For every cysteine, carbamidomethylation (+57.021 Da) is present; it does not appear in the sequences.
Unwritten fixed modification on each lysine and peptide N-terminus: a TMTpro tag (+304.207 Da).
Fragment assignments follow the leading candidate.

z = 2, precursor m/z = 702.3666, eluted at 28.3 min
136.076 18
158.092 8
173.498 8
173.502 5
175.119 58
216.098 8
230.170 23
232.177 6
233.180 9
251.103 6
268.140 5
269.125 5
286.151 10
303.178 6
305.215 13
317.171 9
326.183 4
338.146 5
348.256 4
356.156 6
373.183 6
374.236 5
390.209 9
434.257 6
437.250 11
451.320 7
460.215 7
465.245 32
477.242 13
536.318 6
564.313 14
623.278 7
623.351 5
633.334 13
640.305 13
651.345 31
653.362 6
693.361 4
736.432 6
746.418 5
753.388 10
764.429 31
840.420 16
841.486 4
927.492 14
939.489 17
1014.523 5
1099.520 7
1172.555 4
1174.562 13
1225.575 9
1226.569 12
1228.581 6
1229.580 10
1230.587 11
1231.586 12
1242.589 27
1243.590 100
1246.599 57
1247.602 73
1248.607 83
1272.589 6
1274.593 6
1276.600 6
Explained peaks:
175.119 y1
303.178 y2
390.209 y3
477.242 y4
640.305 y5
753.388 y6
840.420 y7
939.489 y8
465.245 b1
564.313 b2
651.345 b3
764.429 b4
927.492 b5
1014.523 b6
158.092 y1-NH3
286.151 y2-NH3
373.183 y3-NH3
460.215 y4-NH3
623.278 y5-NH3
633.334 b3-H2O
746.418 b4-H2O
437.250 a1
536.318 a2
623.351 a3
736.432 a4
693.361 p-H2O^2
136.076 immonium Y
305.215 whole tag
Leading candidate: CVSIYSSQR
Probability: 0.99
Chemical formula: C53[13C]7H99N15[15N]2O19S; Theoretical neutral mass: 1402.7199 Da; Precursor error: -0.9 ppm; Share of listed intensity explained: 40%; Backbone bonds with an ion: 8 of 8; From protein: Semaphorin-7A (Sema7a, A6J4Y5); Organism: Rattus norvegicus; Measured neutral mass: 1402.719 Da

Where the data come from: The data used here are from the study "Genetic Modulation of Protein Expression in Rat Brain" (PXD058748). Sample source (organism): Rattus norvegicus. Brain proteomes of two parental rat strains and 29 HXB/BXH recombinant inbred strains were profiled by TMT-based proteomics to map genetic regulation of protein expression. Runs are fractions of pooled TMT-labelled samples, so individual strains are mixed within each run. Proteins were subjected to digestion with trypsin. Acquired on Orbitrap Fusion with HCD.